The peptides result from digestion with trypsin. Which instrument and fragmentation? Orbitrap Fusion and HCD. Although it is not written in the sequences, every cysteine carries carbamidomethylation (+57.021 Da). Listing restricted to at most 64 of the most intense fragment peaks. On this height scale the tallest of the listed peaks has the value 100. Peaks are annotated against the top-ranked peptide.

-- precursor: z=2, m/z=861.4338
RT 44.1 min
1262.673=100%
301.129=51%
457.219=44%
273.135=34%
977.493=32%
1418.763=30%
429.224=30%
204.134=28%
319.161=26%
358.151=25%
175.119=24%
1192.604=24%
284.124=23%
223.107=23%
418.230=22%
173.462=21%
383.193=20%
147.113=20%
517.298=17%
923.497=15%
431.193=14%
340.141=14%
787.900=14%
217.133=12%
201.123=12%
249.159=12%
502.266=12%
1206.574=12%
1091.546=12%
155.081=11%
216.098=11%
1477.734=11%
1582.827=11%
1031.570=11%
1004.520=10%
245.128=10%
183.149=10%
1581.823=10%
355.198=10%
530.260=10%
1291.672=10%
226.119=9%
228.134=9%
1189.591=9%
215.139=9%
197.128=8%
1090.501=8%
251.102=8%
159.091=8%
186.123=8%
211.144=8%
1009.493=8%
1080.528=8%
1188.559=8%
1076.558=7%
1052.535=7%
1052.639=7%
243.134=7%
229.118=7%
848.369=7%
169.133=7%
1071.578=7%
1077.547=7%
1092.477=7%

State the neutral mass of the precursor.
1720.853 Da, the result of (m/z minus 1.00728) times 2.

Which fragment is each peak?
147.113 (y1+), 204.134 (y2+), 319.161 (y3+), 418.230 (y4+), 517.298 (y5+), 1004.520 (y10+), 1192.604 (y12+), 1291.672 (y13+), 1477.734 (y15+), 787.900 (y16++), 245.128 (b2+), 431.193 (b4+), 530.260 (b5+), 1092.477 (b11+), 186.123 (y2-H2O+), 217.133 (a2+), 502.266 (a5+), 284.124 (int(PGE)), 383.193 (int(PGEV))

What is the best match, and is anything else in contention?
FPGEVTSTDTGIVVDGK (prob. 99%)

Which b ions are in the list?
b2, b4, b5 and b11.

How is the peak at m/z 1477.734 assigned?
That peak, m/z 1477.734, is y15+: the last 15 residues (GEVTSTDTGIVVDGK), charge 1+.